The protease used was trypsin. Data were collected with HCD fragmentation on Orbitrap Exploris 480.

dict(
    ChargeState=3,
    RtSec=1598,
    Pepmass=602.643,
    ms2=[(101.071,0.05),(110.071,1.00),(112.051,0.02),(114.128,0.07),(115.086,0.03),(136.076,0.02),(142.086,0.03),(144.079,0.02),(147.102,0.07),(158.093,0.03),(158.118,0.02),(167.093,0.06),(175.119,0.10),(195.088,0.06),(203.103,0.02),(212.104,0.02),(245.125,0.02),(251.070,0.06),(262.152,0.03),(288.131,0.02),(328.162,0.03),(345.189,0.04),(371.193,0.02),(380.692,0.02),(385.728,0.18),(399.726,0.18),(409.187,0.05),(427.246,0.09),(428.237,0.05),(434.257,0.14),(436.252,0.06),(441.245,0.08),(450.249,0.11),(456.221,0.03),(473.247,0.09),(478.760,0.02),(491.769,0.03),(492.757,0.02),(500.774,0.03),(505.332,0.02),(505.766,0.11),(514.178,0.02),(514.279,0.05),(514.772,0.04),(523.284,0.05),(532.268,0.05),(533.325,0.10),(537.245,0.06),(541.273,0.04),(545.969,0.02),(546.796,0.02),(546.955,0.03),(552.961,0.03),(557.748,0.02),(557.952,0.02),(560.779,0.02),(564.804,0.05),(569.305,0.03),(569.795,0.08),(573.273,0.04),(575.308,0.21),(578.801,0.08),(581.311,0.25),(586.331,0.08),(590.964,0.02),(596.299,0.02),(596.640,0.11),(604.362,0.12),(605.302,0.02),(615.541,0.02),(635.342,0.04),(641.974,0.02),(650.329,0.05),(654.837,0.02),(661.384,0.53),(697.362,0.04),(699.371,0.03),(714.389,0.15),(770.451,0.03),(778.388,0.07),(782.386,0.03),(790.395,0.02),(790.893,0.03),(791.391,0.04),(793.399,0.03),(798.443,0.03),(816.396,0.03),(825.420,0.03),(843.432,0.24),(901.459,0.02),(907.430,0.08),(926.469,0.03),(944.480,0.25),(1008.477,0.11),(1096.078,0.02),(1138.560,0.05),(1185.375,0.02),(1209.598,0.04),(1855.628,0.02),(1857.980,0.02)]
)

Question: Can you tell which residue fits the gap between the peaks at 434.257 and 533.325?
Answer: A gap of 99.068 fits valine (V), residue mass 99.068.

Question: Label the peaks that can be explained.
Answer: 175.119 y1 +R, 262.152 y2 +S, 409.187 y3 +M[Oxidation], 537.245 y4 +Q, 650.329 y5 +L, 778.388 y6 +Q, 907.430 y7 +E, 1008.477 y8 +T, 573.273 y9++ +H, 434.257 b1 +[TMTpro]-E, 533.325 b2 +V, 604.362 b3 +A, 661.384 b4 +G, 798.443 b5 +H, 399.726 b5++, 450.249 b6++ +T, 514.772 b7++ +E, 578.801 b8++ +Q, 635.342 b9++ +L, 699.371 b10++ +Q, 158.093 y1-NH3, 245.125 y2-NH3, 345.189 y3-CH4SO, 473.247 y4-CH4SO, 586.331 y5-CH4SO, 714.389 y6-CH4SO, 380.692 y6-H2O++, 843.432 y7-CH4SO, 944.480 y8-CH4SO, 541.273 y9-CH4SO++, 1138.560 y10-CH4SO, 1209.598 y11-CH4SO, 441.245 b6-H2O++, 505.766 b7-H2O++, 569.795 b8-H2O++, 505.332 a2, 770.451 a5, 581.311 p-CH4SO+++, 596.640 p-H2O+++, 167.093 int(GH-CO), 195.088 int(GH), 371.193 int(EQL), 101.071 immonium Q, 110.071 immonium H

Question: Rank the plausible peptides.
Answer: [TMTpro]-EVAGHTEQLQM[Oxidation]SR - secure